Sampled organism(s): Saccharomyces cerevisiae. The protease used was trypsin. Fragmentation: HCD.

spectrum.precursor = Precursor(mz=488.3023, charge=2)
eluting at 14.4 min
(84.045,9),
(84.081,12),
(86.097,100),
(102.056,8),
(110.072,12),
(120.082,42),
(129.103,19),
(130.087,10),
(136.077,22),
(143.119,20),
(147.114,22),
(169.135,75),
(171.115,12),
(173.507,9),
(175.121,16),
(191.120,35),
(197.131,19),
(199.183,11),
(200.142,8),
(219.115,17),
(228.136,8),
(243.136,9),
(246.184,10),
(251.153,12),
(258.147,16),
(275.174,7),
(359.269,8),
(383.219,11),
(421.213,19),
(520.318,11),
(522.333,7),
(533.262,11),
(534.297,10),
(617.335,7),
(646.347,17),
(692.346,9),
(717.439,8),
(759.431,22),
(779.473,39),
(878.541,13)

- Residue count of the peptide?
  The peptide has 9 residues.

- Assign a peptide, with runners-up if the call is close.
  PVSAVYIVK (confident, 99%)

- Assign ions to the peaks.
  84.081 is imm K-NH3, 86.097 is imm L/I, 129.103 is y1-H2O, 130.087 is y1-NH3, 136.077 is imm Y, 143.119 is int(AV-CO), 147.114 is y1, 169.135 is a2, 171.115 is int(AV), 197.131 is b2, 246.184 is y2, 258.147 is int(VSA), 359.269 is y3, 421.213 is int(SAVY), 522.333 is y4, 617.335 is b6, 779.473 is y7, 878.541 is y8

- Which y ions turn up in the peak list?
  y1, y2, y3, y4, y7 and y8.